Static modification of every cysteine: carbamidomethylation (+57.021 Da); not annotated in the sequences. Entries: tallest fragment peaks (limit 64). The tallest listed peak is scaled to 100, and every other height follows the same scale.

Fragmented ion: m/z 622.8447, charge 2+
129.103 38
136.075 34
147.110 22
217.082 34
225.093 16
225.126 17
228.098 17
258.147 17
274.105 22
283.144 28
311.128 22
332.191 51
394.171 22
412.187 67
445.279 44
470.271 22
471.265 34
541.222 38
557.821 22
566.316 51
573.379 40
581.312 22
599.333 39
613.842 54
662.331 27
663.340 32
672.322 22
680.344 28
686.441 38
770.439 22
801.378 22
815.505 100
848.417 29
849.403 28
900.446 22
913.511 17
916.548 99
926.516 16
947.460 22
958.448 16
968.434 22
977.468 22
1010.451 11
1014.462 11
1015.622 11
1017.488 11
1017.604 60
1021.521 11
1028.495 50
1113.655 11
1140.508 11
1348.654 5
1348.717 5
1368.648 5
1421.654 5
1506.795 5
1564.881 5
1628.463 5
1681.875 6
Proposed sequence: (+42.01)-ANTTELKLGQK, probability 99%
PTMs: acetylation on the N-terminus | Calculated monoisotopic mass: 1243.6772 Da | Mass error: -1.9 ppm | Share of listed intensity explained: 45% | Bond coverage: 7 of 10 | Observed mass: 1243.675 Da
Assigned peaks:
129.10: y1-H2O
228.10: b2
258.15: y2-NH3
332.19: y3
412.19: b4-H2O
445.28: y4
541.22: b5-H2O
566.32: y10 2+
573.38: y5
613.84: parent-H2O 2+
672.32: b6
815.51: y7
913.51: b8
916.55: y8
1017.60: y9

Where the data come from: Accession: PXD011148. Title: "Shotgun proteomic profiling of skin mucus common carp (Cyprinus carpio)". The sample comes from Cyprinus carpio. Sample details: material: skin mucus; treatment: Ichthyophthirius multifiliis exposure by cohabitation; time: 9 days post-exposure; group: exposed 9 days. Peptides were produced with trypsin as the protease. Instrument for these spectra: TripleTOF 5600.